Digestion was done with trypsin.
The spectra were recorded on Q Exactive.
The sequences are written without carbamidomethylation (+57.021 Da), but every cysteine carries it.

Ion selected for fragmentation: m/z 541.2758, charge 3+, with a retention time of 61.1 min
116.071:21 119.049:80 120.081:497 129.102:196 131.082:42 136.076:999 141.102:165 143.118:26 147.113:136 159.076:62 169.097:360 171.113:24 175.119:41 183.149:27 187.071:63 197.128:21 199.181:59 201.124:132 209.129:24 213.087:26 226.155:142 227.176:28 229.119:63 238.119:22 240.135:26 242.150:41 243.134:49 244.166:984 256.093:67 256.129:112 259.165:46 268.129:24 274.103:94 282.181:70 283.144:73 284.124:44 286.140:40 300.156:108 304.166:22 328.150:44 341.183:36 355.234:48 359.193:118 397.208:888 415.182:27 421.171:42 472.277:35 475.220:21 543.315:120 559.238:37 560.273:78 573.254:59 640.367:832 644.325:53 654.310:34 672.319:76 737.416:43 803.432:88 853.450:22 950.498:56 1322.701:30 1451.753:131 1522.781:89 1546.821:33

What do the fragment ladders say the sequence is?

The precursor appears at m/z 541.2758 with charge 3+; its neutral mass is 1620.806 Da.

y series read C-terminus first; origin at water plus a proton (19.018):
y1 147.113: +128.095 = K
y2 244.166: +97.053 = P
y3 359.193: +115.027 = D
y4 472.277: +113.084 = L/I
y5 543.315: +71.038 = A
y6 640.367: +97.052 = P
y7 803.432: +163.065 = Y
y8 950.498: +147.066 = F
Delta mass, final y ion to intact peptide (MH+): 671.31 = a stretch of undetermined residues

From the N-terminus, the b series, with one proton (1.007) as its origin:
b2 159.076: +158.069 = possibly A + S, or G + T
b3 274.103: +115.027 = D
b? 573.254: +299.151 = possibly L/I + W
b? 672.319: +99.065 = V

From these steps alone: <158.069>D<299.151>VFYPALDPK. I and L are not distinguished.

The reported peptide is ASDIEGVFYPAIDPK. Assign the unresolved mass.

- AS: calculated 158.069, observed 158.069
- IEG: calculated 299.148, observed 299.151
The whole peptide comes to 1620.804 Da, against 1620.806 measured.

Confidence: near certain, 99%
Peak identities: 136.076 imm Y, 244.166 y2, 397.208 PAID internal, 640.367 y6, 120.081 imm F, 169.097 PA internal, 129.102 y1-H2O, 141.102 PA-CO internal, 226.155 y2-H2O, 147.113 y1, 201.124 DI-CO internal, 543.315 y5, 359.193 y3, 300.156 IEG internal, 274.103 b3, 803.432 y7, 672.319 b7, 282.181 PAI internal, 256.093 b3-H2O, 229.119 DI internal, 187.071 EG internal, 159.076 b2, 573.254 b6, 950.498 y8, 644.325 a7, 243.134 IE internal, 131.082 a2, 286.140 EGV internal, 341.183 y3-H2O, 472.277 y4, 654.310 b7-H2O, 415.182 DIEG internal, 213.087 DP internal, 268.129 EGV-H2O internal, 304.166 GVF internal